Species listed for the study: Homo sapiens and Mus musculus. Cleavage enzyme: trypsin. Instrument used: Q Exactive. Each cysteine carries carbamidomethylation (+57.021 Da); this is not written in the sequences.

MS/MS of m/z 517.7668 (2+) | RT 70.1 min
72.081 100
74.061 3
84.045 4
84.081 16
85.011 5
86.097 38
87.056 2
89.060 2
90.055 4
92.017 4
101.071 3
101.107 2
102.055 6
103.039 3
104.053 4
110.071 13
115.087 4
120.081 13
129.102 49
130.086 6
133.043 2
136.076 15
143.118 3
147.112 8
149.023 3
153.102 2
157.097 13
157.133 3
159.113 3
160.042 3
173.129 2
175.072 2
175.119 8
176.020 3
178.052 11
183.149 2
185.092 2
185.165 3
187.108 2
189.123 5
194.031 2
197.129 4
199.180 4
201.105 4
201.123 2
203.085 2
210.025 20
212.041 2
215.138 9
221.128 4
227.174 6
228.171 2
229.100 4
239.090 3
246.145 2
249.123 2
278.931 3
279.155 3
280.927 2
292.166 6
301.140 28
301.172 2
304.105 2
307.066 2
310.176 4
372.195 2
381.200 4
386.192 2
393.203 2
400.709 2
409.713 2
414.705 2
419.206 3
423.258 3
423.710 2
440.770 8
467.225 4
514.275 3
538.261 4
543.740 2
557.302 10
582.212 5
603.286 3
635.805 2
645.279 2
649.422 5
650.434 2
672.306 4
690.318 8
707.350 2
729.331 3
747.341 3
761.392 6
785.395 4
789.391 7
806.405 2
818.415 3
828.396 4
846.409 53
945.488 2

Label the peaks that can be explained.
y1 +A at 90.055, y2 +V at 189.123, y3 +G at 246.145, b3 +FRD at 419.206, b5 +PS at 603.286, b6 +S at 690.318, b7 +V at 789.391, b8 +G at 846.409, b8^2+ at 423.710, b9 +V at 945.488, b6-18 at 672.306, b7-18^2+ at 386.192, b8-18 at 828.396, b8-18^2+ at 414.705, a7 at 761.392, a8 at 818.415, imm. V at 72.081, imm. F at 120.081

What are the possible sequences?
FRDPSSVGVA (0.98)

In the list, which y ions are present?
y1, y2 and y3.

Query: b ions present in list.
b3, b5, b6, b7, b8 and b9.

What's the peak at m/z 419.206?
The peak at m/z 419.206 comes from b3, that is, the first 3 residues (FRD), charge 1+.